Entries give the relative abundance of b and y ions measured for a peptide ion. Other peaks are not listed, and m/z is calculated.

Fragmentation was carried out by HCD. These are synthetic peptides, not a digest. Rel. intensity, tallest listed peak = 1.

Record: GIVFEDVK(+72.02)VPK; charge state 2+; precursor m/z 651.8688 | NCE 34
147.113 0.13 <y1>
171.113 0.73 <b2>
244.166 1.00 <y2>
270.181 0.34 <b3>
343.234 0.22 <y3>
417.250 0.04 <b4>
517.282 0.03 <y8^2>
543.350 0.19 <y4>
642.419 0.17 <y5>
661.319 0.02 <b6>
757.445 0.40 <y6>
886.488 0.60 <y7>
960.504 0.06 <b8>
1033.556 0.58 <y8>
1132.625 0.17 <y9>

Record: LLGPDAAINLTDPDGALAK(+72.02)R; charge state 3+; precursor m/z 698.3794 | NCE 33
175.119 0.15 <y1>
227.175 0.11 <b2>
280.182 0.02 <y4^2>
284.197 0.03 <b3>
375.235 0.08 <y2>
446.272 0.33 <y3>
450.251 0.41 <y8^2>
496.277 0.02 <b5>
507.764 0.02 <y9^2>
559.356 0.29 <y4>
567.314 0.05 <b6>
630.393 0.10 <y5>
638.351 0.23 <b7>
687.415 0.57 <y6>
751.435 0.11 <b8>
802.442 0.40 <y7>
865.478 0.22 <b9>
899.495 1.00 <y8>
978.562 0.05 <b10>
1014.521 0.22 <y9>
1115.569 0.12 <y10>
1194.636 0.05 <b12>
1228.653 0.02 <y11>
1342.696 0.01 <y12>

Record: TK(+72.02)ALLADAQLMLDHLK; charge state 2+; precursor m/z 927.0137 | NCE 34
147.113 0.21 <y1>
260.197 0.07 <y2>
302.171 0.59 <b2>
373.208 1.00 <b3>
397.256 0.22 <y3>
486.292 0.26 <b4>
512.283 0.12 <y4>
625.367 0.08 <y5>
756.407 0.06 <y6>
1068.587 0.10 <y9>
1254.651 0.24 <y11>
1367.735 0.11 <y12>

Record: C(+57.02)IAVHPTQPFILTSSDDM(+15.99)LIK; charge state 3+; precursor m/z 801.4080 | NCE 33
147.113 0.47 <y1>
187.144 0.12 <y3^2>
260.197 0.18 <y2>
373.281 0.07 <y3>
520.316 0.13 <y4>
632.829 0.11 <b11^2>
635.343 0.16 <y5>
748.389 0.11 <y13^2>
750.370 0.09 <y6>
837.402 0.26 <y7>
924.434 0.66 <y8>
1025.482 1.00 <y9>
1138.566 0.53 <y10>
1251.650 0.17 <y11>
1495.771 0.07 <y13>

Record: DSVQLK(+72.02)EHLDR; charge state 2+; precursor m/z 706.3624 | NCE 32
175.119 1.00 <y1>
203.066 0.23 <b2>
290.146 0.12 <y2>
302.135 0.09 <b3>
335.169 0.04 <y5^2>
403.230 0.12 <y3>
430.193 0.12 <b4>
435.227 0.17 <y6^2>
505.251 0.02 <b8^2>
540.289 0.20 <y4>
543.277 0.04 <b5>
555.799 0.09 <y8^2>
605.333 0.19 <y9^2>
648.849 0.08 <y10^2>
669.331 0.33 <y5>
869.448 0.37 <y6>
982.532 0.51 <y7>
1009.495 0.04 <b8>
1110.590 0.18 <y8>
1209.659 0.01 <y9>
1237.606 0.05 <b10>

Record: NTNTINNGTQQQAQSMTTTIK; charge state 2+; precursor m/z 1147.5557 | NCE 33
216.098 1.00 <b2>
361.245 0.43 <y3>
431.188 0.52 <b4>
563.340 0.52 <y5>
694.380 0.30 <y6>
781.412 0.89 <y7>
980.508 0.72 <y9>
1108.567 0.41 <y10>
1236.625 0.38 <y11>
1522.753 0.38 <y14>

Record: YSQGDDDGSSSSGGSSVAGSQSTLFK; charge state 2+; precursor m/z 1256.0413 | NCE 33
147.113 0.34 <y1>
294.181 0.75 <y2>
595.345 0.29 <y5>
867.457 0.98 <y8>
938.494 1.00 <y9>

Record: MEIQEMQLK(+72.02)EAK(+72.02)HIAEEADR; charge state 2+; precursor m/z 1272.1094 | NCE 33
175.119 1.00 <y1>
261.090 0.72 <b2>
361.183 0.22 <y3>
374.174 0.18 <b3>
490.226 0.11 <y4>
502.233 0.13 <b4>
619.268 0.17 <y5>
631.276 0.17 <b5>
690.305 0.55 <y6>
803.389 0.28 <y7>
890.375 0.11 <b7>
940.448 0.50 <y8>
1140.564 0.22 <y9>
1211.601 0.40 <y10>
1340.644 0.38 <y11>
1540.760 0.34 <y12>
1653.844 0.33 <y13>
1781.903 0.13 <y14>

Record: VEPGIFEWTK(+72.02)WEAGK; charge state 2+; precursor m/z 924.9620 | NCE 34
147.113 0.78 <y1>
204.134 0.41 <y2>
229.118 0.64 <b2>
275.171 0.59 <y3>
404.214 0.39 <y4>
590.293 0.54 <y5>
790.409 0.20 <y6>
810.906 0.25 <y13^2>
891.457 0.56 <y7>
1077.536 0.71 <y8>
1206.579 0.39 <y9>
1353.647 1.00 <y10>
1523.753 0.28 <y12>

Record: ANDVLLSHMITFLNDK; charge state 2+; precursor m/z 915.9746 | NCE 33
147.113 0.21 <y1>
186.087 0.20 <b2>
262.140 0.20 <y2>
301.114 1.00 <b3>
376.183 0.31 <y3>
400.183 0.32 <b4>
489.267 0.19 <y4>
513.267 0.13 <b5>
559.787 0.04 <y9^2>
636.335 0.19 <y5>
716.387 0.07 <y12^2>
737.383 0.28 <y6>
785.408 0.04 <b14^2>
823.435 0.05 <y14^2>
850.442 0.16 <b8>
850.467 0.16 <y7>
981.482 0.29 <b9>
981.507 0.29 <y8>
1094.566 0.12 <b10>
1118.566 0.18 <y9>
1195.614 0.09 <b11>
1205.598 0.38 <y10>
1318.682 0.24 <y11>
1431.766 0.11 <y12>

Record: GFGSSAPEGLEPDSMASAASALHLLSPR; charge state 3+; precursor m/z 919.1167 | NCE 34
175.119 0.19 <y1>
205.097 0.17 <b2>
262.119 0.11 <b3>
272.172 0.24 <y2>
349.151 0.07 <b4>
359.204 0.49 <y3>
361.719 0.09 <y6^2>
436.183 0.03 <b5>
453.780 0.04 <y8^2>
472.288 0.31 <y4>
497.296 0.07 <y9^2>
507.220 0.07 <b6>
532.814 0.06 <y10^2>
585.372 0.37 <y5>
611.849 0.04 <y12^2>
647.367 0.07 <y13^2>
722.431 0.55 <y6>
756.404 0.10 <y15^2>
835.515 0.28 <y7>
862.443 0.60 <y17^2>
906.552 0.30 <y8>
926.965 0.17 <y18^2>
983.507 0.04 <y19^2>
993.584 0.64 <y9>
1012.018 0.16 <y20^2>
1032.463 0.07 <b11>
1064.621 0.56 <y10>
1076.539 0.07 <y21^2>
1125.065 0.60 <y22^2>
1135.658 0.48 <y11>
1160.584 0.07 <y23^2>
1222.690 0.76 <y12>
1293.727 0.60 <y13>
1331.575 0.04 <b14>
1424.768 0.17 <y14>
1511.800 0.27 <y15>
1626.827 0.05 <y16>
1723.880 1.00 <y17>
1852.922 0.10 <y18>

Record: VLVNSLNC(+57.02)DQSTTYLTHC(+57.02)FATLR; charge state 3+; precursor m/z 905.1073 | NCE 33
175.119 0.18 <y1>
213.160 1.00 <b2>
288.203 0.08 <y2>
312.228 0.10 <b3>
389.251 0.08 <y3>
426.271 0.04 <b4>
452.727 0.06 <y7^2>
460.288 0.09 <y4>
503.250 0.05 <y8^2>
513.303 0.04 <b5>
607.356 0.13 <y5>
641.324 0.05 <y10^2>
691.848 0.04 <y11^2>
742.372 0.05 <y12^2>
767.387 0.36 <y6>
785.888 0.17 <y13^2>
849.917 0.14 <y14^2>
900.461 0.02 <b8>
904.446 0.46 <y7>
907.431 0.18 <y15^2>
987.446 0.21 <y16^2>
1005.493 0.66 <y8>
1044.467 0.33 <y17^2>
1101.009 0.11 <y18^2>
1118.578 0.40 <y9>
1127.517 0.03 <b19^2>
1144.525 0.16 <y19^2>
1201.547 0.13 <y20^2>
1251.081 0.04 <y21^2>
1281.641 0.30 <y10>
1382.688 0.25 <y11>
1483.736 0.15 <y12>
1570.768 0.27 <y13>
1698.827 0.06 <y14>
1813.854 0.06 <y15>
1973.884 0.03 <y16>

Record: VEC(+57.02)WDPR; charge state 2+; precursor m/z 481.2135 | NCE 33
175.119 0.12 <y1>
229.118 0.09 <b2>
272.172 1.00 <y2>
287.143 0.01 <y4^2>
367.158 0.01 <y5^2>
389.149 0.04 <b3>
573.278 0.03 <y4>
733.309 0.14 <y5>
862.351 0.07 <y6>

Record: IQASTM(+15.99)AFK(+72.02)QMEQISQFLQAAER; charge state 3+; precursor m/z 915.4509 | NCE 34
175.119 0.33 <y1>
242.150 0.27 <b2>
304.162 0.09 <y2>
313.187 0.11 <b3>
375.199 0.13 <y3>
446.236 0.25 <y4>
533.766 0.07 <b9^2>
574.294 0.24 <y5>
648.302 0.06 <b6>
687.378 0.27 <y6>
719.339 0.11 <b7>
834.447 0.36 <y7>
848.408 0.06 <b14^2>
866.408 0.11 <b8>
962.505 0.23 <y8>
1049.537 1.00 <y9>
1066.524 0.06 <b9>
1162.621 0.28 <y10>
1194.582 0.07 <b10>
1290.680 0.17 <y11>
1419.723 0.14 <y12>
1454.665 0.03 <b12>
1550.763 0.07 <y13>
1678.822 0.03 <y14>